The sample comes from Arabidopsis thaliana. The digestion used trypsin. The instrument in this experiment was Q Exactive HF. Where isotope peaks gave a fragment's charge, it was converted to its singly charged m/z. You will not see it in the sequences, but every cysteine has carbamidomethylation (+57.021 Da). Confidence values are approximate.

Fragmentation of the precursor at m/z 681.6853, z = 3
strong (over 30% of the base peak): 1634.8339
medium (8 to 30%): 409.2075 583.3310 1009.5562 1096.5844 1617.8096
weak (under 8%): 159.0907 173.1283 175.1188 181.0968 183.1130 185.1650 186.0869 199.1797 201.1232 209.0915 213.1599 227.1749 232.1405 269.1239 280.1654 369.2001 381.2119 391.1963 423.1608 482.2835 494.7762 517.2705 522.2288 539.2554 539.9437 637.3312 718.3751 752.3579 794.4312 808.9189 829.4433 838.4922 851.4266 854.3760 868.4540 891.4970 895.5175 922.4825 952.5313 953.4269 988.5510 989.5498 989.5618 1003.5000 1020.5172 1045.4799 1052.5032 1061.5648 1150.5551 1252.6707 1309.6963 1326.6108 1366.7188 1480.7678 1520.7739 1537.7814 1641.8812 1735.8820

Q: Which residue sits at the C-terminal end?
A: R, arginine.

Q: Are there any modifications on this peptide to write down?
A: Yes, it bears cyclisation to pyroglutamate on the N-terminus.

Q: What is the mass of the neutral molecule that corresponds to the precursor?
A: It is 2042.034 Da, since (m/z − 1.00728) × 3 gives that value.

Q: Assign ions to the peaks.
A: 173.1283 = int(VT-CO), 175.1188 = y1, 181.0968 = a2, 183.1130 = int(VT-H2O), 201.1232 = int(VT), 209.0915 = b2, 232.1405 = y2, 269.1239 = int(PGN), 280.1654 = a3, 369.2001 = y3, 381.2119 = a4, 391.1963 = b4-H2O, 409.2075 = b4, 482.2835 = y4, 583.3310 = y5, 808.9189 = y19-H2O^2, 838.4922 = y8, 895.5175 = y9, 952.5313 = y10, 1009.5562 = y11, 1096.5844 = y12, 1252.6707 = y14, 1309.6963 = y15, 1366.7188 = y16, 1480.7678 = y17, 1537.7814 = y18, 1617.8096 = y19-NH3, 1634.8339 = y19, 1735.8820 = y20

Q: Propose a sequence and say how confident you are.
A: (pyro)-QPVTPGNGGGVSGGGGVVTLHGR (0.99)

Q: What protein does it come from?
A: AT-hook motif nuclear-localized protein 27 (AHL27, Q9S7C9), residues 157 to 179.

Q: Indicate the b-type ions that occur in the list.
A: b2 and b4.